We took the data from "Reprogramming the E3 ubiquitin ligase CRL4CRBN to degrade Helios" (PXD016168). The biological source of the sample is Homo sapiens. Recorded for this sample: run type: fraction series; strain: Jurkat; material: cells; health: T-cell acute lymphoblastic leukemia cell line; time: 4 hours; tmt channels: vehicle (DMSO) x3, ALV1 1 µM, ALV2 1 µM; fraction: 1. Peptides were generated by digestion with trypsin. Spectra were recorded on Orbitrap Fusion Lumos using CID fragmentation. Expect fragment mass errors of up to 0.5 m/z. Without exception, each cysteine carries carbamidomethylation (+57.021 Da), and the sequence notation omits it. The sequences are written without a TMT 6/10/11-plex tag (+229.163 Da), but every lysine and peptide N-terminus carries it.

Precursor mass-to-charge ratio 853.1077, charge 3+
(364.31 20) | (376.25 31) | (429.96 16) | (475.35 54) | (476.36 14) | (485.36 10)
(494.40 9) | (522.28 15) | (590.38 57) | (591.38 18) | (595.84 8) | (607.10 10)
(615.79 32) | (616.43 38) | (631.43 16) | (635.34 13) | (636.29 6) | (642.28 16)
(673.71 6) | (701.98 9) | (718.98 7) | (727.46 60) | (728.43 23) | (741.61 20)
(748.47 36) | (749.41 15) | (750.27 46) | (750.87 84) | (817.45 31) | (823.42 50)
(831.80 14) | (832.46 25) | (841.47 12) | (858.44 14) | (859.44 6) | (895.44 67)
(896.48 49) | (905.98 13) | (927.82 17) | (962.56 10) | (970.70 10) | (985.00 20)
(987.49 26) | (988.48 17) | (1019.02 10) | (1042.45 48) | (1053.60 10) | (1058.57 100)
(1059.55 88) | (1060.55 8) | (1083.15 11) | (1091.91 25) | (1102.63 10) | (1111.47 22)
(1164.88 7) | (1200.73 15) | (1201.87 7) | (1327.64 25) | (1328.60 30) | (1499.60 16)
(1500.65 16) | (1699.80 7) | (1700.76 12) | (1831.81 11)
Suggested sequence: YELLFYPGDGSVEMHDVK
Certainty: 99%
Calculated monoisotopic mass: 2556.2976 Da; Precursor error: +1.4 ppm; Matched intensity: 66%; Bond coverage: 14 of 17; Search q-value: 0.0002; Residues the ladder does not order: G8-D9, G10-V12
Marked peaks:
| m/z | ion |
|---|---|
| 364.31 | y4^2 |
| 376.25 | y1 |
| 429.96 | y5^2 |
| 475.35 | y2 |
| 476.36 | y2 isotope |
| 494.40 | y6^2 or a2 |
| 522.28 | b2 |
| 590.38 | y3 |
| 591.38 | y3 isotope |
| 615.79 | y9^2 |
| 635.34 | b3 |
| 636.29 | b3 isotope |
| 701.98 | y11^2 |
| 727.46 | y4 |
| 728.43 | y4 isotope |
| 741.61 | y12-18^2 |
| 748.47 | b4 |
| 749.41 | b4 isotope |
| 750.87 | y12^2 |
| 831.80 | y13^2 |
| 841.47 | y5-17 or b13-18^2 |
| 858.44 | y5 |
| 859.44 | y5 isotope |
| 895.44 | b5 |
| 896.48 | b5 isotope |
| 987.49 | y6 |
| 988.48 | y6 isotope |
| 1019.02 | y16^2 |
| 1042.45 | b16^2 |
| 1058.57 | b6 |
| 1083.15 | y17^2 |
| 1091.91 | b17^2 |
| 1327.64 | b9 |
| 1328.60 | y10-17 |
| 1499.60 | y12 |
| 1500.65 | y12 isotope |
| 1699.80 | b13 |